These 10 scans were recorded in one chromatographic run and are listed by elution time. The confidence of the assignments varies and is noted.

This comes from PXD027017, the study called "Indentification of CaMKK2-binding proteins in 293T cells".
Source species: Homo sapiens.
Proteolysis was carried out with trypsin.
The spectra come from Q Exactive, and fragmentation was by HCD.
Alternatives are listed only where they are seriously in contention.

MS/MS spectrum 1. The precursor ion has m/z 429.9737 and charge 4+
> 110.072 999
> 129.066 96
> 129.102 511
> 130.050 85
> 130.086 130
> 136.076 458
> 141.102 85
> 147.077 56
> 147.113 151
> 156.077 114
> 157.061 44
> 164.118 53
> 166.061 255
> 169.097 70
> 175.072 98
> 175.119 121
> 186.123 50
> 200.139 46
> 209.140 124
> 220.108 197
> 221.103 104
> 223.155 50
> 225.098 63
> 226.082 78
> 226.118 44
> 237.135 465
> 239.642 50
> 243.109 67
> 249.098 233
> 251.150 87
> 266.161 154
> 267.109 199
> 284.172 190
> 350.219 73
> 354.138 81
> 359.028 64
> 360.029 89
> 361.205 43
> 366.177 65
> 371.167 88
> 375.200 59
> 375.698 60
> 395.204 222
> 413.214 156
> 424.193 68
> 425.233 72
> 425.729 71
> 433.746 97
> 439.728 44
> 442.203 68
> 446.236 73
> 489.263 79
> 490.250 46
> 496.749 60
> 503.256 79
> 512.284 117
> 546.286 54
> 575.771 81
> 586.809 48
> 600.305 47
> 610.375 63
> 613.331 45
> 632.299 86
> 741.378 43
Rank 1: VHLDK(cam)AQQNNVEHK, 0.35; VHLD(cam)KAQQNNVEHK, 0.35
Peak assignments (best match): y(1)+ 147.113, y(2)+ 284.172, y(3)+ 413.214, y(4)+ 512.284, b(2)+ 237.135, b(3)+ 350.219, b(6)++ 361.205, b(7)++ 425.233, b(8)++ 489.263, b(9)++ 546.286, y(1)-H2O+ 129.102, y(1)-NH3+ 130.086, y(2)-H2O+ 266.161, y(3)-H2O+ 395.204, a(2)+ 209.140, internal-HLD 366.177, internal-QQN 371.167, internal-AQQN 442.203, H immonium 110.072

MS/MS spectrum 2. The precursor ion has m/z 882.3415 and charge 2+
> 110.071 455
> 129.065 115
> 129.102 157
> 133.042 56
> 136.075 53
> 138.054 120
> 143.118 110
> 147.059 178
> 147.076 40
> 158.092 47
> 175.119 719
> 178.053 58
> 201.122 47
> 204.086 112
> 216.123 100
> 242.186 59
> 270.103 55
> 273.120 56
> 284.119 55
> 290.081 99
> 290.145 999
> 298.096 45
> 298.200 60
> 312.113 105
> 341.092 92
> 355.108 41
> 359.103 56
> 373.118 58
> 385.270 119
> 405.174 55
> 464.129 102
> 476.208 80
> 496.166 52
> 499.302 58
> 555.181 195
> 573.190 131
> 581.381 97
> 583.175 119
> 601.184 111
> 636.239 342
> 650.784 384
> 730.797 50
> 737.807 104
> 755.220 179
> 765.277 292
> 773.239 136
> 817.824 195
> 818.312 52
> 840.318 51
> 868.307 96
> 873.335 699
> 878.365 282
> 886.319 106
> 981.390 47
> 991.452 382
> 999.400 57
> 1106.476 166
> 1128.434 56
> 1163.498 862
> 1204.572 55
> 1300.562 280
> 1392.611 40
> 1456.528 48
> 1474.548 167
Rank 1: EC(cam)C(pam)HGDLLEC(cam)ADDR, 0.90
Intensity explained: 78%
Residues whose order the peaks leave open: none
Peak assignments: y(1)+ 175.119, y(2)+ 290.145, y(3)+ 405.174, y(4)+ 476.208, y(5)+ 636.239, y(6)+ 765.277, y(7)+ 878.365, y(8)+ 991.452, y(9)+ 1106.476, y(10)+ 1163.498, y(11)+ 1300.562, y(11)++ 650.784, y(12)++ 737.807, y(13)++ 817.824, b(2)+ 290.081, b(3)+ 464.129, b(4)+ 601.184, b(6)+ 773.239, b(7)+ 886.319, b(8)+ 999.400, b(9)+ 1128.434, b(12)+ 1474.548, y(1)-NH3+ 158.092, y(2)-NH3+ 273.120, b(4)-H2O+ 583.175, b(6)-H2O+ 755.220, b(7)-H2O+ 868.307, b(8)-H2O+ 981.390, b(12)-H2O+ 1456.528, a(4)+ 573.190, precursor-H2O++ 873.335, internal-C(pam)H-CO 284.119, internal-C(pam)H 312.113, H immonium 110.071, C(cam) immonium 133.042

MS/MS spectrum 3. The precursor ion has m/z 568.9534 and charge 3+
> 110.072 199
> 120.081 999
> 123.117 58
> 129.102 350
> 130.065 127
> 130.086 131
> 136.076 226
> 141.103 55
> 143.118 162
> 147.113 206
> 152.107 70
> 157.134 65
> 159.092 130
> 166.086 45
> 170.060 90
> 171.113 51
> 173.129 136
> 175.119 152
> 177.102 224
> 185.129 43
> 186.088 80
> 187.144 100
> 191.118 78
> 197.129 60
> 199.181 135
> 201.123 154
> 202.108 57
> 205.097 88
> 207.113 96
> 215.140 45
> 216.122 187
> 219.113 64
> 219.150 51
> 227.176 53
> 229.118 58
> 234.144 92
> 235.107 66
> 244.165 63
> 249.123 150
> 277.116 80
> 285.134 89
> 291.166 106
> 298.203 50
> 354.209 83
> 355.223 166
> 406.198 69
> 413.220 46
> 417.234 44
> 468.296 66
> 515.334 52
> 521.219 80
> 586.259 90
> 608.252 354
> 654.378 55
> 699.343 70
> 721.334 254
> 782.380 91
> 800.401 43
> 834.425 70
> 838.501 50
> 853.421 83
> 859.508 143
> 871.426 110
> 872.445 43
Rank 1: FHTEALTALLSDD(cam)SK, 0.60; FHTEALTALLSD(cam)DSK, 0.15
Peak assignments (best match): y(1)+ 147.113, y(2)+ 234.144, y(3)+ 406.198, y(4)+ 521.219, y(5)+ 608.252, y(6)+ 721.334, y(7)+ 834.425, b(2)+ 285.134, b(5)+ 586.259, b(6)+ 699.343, b(7)+ 800.401, b(8)+ 871.426, y(1)-H2O+ 129.102, y(1)-NH3+ 130.086, b(7)-H2O+ 782.380, b(8)-H2O+ 853.421, H immonium 110.072, F immonium 120.081

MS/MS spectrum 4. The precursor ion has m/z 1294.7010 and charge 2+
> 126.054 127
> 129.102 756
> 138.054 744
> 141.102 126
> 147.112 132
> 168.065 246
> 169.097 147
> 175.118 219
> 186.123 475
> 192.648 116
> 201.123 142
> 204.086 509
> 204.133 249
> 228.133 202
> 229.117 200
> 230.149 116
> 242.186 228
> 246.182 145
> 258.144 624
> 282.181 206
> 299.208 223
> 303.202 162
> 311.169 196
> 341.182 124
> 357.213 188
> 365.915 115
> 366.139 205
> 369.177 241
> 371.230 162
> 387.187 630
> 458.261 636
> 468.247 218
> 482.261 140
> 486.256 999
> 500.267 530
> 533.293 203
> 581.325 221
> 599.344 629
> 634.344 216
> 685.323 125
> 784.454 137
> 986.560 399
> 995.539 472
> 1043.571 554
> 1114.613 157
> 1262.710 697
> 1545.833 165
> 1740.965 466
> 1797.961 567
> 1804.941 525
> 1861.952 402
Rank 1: VETGVLKPGM(ox)VVTFAPVNVTTE(cam)VK, 0.30; VETGVLKPGM(ox)VVTFAPVNVTTEVK(cam), 0.05
Peak assignments (best match): y(1)+ 147.112, y(2)+ 246.182, y(4)+ 533.293, y(5)+ 634.344, y(9)+ 1043.571, y(10)+ 1114.613, y(17)+ 1861.952, y(18)++ 995.539, b(2)+ 229.117, b(4)+ 387.187, b(5)+ 486.256, b(6)+ 599.344, b(15)+ 1545.833, y(1)-H2O+ 129.102, b(4)-H2O+ 369.177, b(5)-H2O+ 468.247, b(6)-H2O+ 581.325, a(2)+ 201.123, a(5)+ 458.261, precursor-CH4SO++ 1262.710, internal-TGV 258.144, internal-PVN 311.169, internal-TGVL 371.230

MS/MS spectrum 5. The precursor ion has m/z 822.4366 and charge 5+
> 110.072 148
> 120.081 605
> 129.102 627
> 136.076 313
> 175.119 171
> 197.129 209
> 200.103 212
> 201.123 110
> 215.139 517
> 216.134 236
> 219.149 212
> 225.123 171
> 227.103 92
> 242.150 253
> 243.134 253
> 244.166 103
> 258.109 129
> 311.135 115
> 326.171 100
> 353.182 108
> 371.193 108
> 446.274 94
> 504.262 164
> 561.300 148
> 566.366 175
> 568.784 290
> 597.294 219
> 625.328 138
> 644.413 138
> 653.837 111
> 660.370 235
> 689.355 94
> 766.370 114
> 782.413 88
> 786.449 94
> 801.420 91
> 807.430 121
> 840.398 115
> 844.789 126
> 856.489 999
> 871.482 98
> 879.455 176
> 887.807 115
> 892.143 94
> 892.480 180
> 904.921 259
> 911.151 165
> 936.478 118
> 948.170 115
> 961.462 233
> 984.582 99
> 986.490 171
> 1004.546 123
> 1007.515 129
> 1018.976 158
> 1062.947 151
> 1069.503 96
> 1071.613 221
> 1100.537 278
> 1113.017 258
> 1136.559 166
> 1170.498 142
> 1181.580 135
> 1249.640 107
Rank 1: KLHEEEIQELQAQIQEQH(cam)VQIDVDVSKPDLTAALR, 0.15; KLHEEEIQELQAQIQEQHVQID(cam)VDVSKPDLTAALR, 0.05; KLHEEEIQELQAQIQEQHVQIDVD(cam)VSKPDLTAALR, 0.05; KLHEEEIQELQAQIQE(cam)QHVQIDVDVSKPDLTAALR, 0.05
Peak assignments (best match): y(1)+ 175.119, y(6)+ 644.413, y(8)+ 856.489, y(9)+ 984.582, y(10)+ 1071.613, y(22)+++ 844.789, y(24)+++ 911.151, b(6)+ 766.370, b(7)+ 879.455, b(8)+ 1007.515, b(8)++ 504.262, b(9)+ 1136.559, b(9)++ 568.784, b(10)+ 1249.640, b(10)++ 625.328, b(11)++ 689.355, internal-PDL 326.171, internal-EIQ-H2O 353.182, internal-EIQ 371.193, H immonium 110.072

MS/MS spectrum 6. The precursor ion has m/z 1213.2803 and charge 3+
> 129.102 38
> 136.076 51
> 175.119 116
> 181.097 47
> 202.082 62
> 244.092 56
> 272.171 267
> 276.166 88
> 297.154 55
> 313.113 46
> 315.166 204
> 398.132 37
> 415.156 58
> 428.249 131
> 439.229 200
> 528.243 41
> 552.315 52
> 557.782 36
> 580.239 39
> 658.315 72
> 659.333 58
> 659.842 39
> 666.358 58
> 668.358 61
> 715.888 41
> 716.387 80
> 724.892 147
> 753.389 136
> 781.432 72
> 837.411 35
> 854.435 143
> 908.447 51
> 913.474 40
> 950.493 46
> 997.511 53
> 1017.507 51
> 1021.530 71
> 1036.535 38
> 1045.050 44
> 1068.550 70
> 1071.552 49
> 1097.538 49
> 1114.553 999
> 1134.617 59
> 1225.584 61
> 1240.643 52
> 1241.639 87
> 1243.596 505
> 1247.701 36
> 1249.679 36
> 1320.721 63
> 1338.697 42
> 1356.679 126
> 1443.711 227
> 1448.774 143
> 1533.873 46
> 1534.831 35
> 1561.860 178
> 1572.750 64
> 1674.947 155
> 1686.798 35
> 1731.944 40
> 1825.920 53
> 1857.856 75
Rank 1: unassigned

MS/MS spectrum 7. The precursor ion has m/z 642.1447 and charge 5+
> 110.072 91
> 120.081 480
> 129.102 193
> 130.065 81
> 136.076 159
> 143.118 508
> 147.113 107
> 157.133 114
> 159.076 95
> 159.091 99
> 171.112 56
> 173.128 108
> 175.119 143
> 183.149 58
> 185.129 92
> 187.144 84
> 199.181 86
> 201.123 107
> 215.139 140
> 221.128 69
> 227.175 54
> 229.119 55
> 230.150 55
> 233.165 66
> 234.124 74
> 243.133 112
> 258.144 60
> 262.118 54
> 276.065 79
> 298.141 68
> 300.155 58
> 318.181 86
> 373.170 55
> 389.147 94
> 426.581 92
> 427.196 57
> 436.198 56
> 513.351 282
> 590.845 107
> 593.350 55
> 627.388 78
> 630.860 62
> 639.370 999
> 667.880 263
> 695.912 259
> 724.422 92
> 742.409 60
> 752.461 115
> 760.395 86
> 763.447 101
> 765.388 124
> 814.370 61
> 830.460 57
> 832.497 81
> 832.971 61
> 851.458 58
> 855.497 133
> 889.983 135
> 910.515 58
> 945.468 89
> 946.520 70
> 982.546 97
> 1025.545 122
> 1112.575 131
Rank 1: KDGNASGTTLLE(cam)ALDC(cam)ILPPTRPTDKPLR, 0.35
Peak assignments: y(1)+ 175.119, y(4)+ 513.351, y(10)++ 590.845, y(11)++ 639.370, y(11)+++ 426.581, y(12)++ 695.912, y(13)++ 752.461, y(15)++ 889.983, y(16)++ 946.520, b(10)+ 945.468, y(11)-NH3++ 630.860, b(9)-H2O+ 814.370, internal-ALD 300.155, internal-LDC(cam) 389.147

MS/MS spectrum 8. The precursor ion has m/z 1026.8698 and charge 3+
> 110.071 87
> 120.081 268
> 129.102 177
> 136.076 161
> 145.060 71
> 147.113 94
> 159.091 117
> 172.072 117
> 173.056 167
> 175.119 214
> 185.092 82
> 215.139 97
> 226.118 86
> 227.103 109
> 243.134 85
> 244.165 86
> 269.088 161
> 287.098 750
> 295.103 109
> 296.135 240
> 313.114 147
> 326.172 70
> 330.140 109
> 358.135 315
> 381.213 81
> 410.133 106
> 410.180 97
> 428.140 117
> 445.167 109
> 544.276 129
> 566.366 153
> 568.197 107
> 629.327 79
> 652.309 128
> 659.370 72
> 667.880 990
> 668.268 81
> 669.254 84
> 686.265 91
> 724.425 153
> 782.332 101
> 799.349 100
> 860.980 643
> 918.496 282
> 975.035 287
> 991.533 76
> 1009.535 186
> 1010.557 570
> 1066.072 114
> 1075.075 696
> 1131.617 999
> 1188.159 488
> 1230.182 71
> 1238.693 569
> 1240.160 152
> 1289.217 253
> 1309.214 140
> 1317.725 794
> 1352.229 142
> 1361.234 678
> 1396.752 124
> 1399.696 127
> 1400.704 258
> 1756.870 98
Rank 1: DGNASGTTLLEALDC(cam)ILPPTRPTD(cam)KPLR, 0.35; DGNASGTTLLEALDC(cam)ILPPTRPTDK(cam)PLR, 0.35
Peak assignments (best match): y(1)+ 175.119, y(11)++ 667.880, y(12)++ 724.425, y(14)++ 860.980, y(15)++ 918.496, y(16)++ 975.035, y(17)++ 1010.557, y(18)++ 1075.075, y(19)++ 1131.617, y(20)++ 1188.159, y(21)++ 1238.693, y(22)++ 1289.217, y(23)++ 1317.725, y(24)++ 1361.234, y(25)++ 1396.752, b(2)+ 173.056, b(3)+ 287.098, b(4)+ 358.135, b(5)+ 445.167, y(11)-NH3++ 659.370, y(18)-H2O++ 1066.072, y(23)-NH3++ 1309.214, y(24)-H2O++ 1352.229, b(3)-H2O+ 269.088, b(5)-NH3+ 428.140, a(2)+ 145.060, a(4)+ 330.140, internal-GN 172.072, internal-TL 215.139, internal-LE 243.134

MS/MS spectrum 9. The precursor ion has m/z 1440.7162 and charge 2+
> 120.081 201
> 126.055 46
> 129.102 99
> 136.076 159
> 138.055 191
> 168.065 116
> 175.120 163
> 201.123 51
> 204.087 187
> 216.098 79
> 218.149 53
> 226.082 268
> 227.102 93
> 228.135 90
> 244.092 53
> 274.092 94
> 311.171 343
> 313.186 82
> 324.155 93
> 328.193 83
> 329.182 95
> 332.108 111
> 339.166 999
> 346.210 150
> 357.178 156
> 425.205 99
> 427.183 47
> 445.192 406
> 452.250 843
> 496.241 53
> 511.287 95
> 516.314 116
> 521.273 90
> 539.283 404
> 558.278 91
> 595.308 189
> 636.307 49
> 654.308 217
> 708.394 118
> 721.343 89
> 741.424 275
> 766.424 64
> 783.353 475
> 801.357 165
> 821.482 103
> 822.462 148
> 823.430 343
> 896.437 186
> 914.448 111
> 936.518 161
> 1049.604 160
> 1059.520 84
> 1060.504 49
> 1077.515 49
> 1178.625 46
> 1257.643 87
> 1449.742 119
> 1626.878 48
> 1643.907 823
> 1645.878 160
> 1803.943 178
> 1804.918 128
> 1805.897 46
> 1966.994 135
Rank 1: E(cam)GILSDEIYC(cam)PPETAVLLGSYAVQAK, 0.40; (cam)-EGILSDEIYC(cam)PPETAVLLGSYAVQAK, 0.25
Peak assignments (best match): y(2)+ 218.149, y(3)+ 346.210, y(5)+ 516.314, y(7)+ 766.424, y(8)+ 823.430, y(9)+ 936.518, y(10)+ 1049.604, y(16)+ 1643.907, y(16)++ 822.462, y(17)+ 1803.943, y(18)+ 1966.994, b(2)+ 244.092, b(3)+ 357.178, b(7)+ 801.357, b(8)+ 914.448, b(9)+ 1077.515, y(1)-H2O+ 129.102, y(2)-NH3+ 201.123, y(16)-NH3+ 1626.878, b(2)-H2O+ 226.082, b(3)-H2O+ 339.166, b(4)-H2O+ 452.250, b(5)-H2O+ 539.283, b(6)-H2O+ 654.308, b(7)-H2O+ 783.353, b(8)-H2O+ 896.437, b(9)-H2O+ 1059.520, a(2)+ 216.098, a(3)+ 329.182, internal-PE 227.102, internal-VQ 228.135, internal-PPE 324.155, internal-SDE 332.108, internal-PPET 425.205, internal-LSDE 445.192, internal-PPETA 496.241, internal-PPETAV 595.308, Y immonium 136.076

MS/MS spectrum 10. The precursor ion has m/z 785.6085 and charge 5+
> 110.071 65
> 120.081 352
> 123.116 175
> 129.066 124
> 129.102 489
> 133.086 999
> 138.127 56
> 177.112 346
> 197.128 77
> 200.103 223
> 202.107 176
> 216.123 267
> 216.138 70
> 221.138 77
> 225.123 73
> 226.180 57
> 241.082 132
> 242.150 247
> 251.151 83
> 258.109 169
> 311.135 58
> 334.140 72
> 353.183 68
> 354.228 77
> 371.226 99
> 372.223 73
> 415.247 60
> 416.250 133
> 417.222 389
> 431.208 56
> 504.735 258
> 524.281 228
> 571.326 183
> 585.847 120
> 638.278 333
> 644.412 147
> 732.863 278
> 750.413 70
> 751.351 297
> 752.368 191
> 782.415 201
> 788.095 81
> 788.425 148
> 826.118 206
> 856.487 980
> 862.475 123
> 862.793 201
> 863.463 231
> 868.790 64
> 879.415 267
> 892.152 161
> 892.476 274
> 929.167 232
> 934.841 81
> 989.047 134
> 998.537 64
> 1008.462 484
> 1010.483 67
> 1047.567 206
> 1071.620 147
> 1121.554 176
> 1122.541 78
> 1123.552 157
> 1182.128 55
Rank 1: LHEEEIQELQAQIQEQHVQIDVDVSKPDLTAALR as its M+1 isotope, 0.60; LHEEEIQELQAQIQ(deam)EQHVQIDVDVSKPDLTAALR, 0.10; LHEEEIQELQAQIQEQ(deam)HVQIDVDVSKPDLTAALR, 0.10
Peak assignments (best match): y(6)+ 644.412, y(8)+ 856.487, y(10)+ 1071.620, y(11)++ 585.847, y(14)++ 750.413, y(18)++ 989.047, y(21)+++ 788.095, y(24)+++ 892.152, y(25)+++ 934.841, b(2)+ 251.151, b(5)+ 638.278, b(6)+ 751.351, b(7)+ 879.415, b(8)+ 1008.462, b(8)++ 504.735, b(9)+ 1121.554, y(16)-NH3++ 862.475, b(7)-H2O++ 431.208, H immonium 110.071, y(21)+++ 13C 788.425